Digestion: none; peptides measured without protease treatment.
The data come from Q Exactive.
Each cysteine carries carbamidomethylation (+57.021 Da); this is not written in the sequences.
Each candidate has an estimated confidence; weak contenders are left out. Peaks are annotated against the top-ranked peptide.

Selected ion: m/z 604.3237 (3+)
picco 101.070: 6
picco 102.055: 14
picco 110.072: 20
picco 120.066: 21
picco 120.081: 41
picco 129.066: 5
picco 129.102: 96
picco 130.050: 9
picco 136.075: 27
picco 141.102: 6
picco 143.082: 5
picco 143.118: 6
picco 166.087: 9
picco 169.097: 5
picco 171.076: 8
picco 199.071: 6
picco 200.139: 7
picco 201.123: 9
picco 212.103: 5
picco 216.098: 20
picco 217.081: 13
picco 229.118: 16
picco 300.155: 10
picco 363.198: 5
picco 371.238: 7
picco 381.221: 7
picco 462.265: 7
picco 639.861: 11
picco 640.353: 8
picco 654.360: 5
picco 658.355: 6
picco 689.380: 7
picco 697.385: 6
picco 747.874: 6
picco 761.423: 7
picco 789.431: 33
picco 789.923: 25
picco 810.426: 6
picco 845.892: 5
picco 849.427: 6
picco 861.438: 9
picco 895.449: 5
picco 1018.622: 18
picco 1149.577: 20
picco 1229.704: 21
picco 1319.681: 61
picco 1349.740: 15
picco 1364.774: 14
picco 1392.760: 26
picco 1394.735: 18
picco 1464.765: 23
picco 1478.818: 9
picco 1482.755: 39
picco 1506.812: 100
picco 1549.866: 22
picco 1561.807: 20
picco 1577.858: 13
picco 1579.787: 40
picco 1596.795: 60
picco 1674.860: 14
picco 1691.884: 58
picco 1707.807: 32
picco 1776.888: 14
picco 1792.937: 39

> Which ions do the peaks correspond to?
120.066 y1, 849.427 y15^2, 229.118 b2, 300.155 b3, 1018.622 b9, 1229.704 b11, 1392.760 b12, 1506.812 b13, 1577.858 b14, 789.431 b14^2, 1691.884 b15, 102.055 y1-H2O, 216.098 y2-H2O, 217.081 y2-NH3, 1674.860 b15-NH3, 201.123 a2, 1364.774 a12, 1478.818 a13, 1549.866 a14, 110.072 H immonium, 136.075 Y immonium

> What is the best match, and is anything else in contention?
IDAAKIIRHPNYNANT (prob. 0.99)

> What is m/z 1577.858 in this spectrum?
The ion b14 gives the peak at m/z 1577.858; it corresponds to the first 14 residues (IDAAKIIRHPNYNA), charge 1+.

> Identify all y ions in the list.
y1 and y15.

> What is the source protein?
trypsin (Prss3b, Q9CPN9), residues 89 to 104.

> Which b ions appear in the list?
b2, b3, b9, b11, b12, b13, b14 and b15.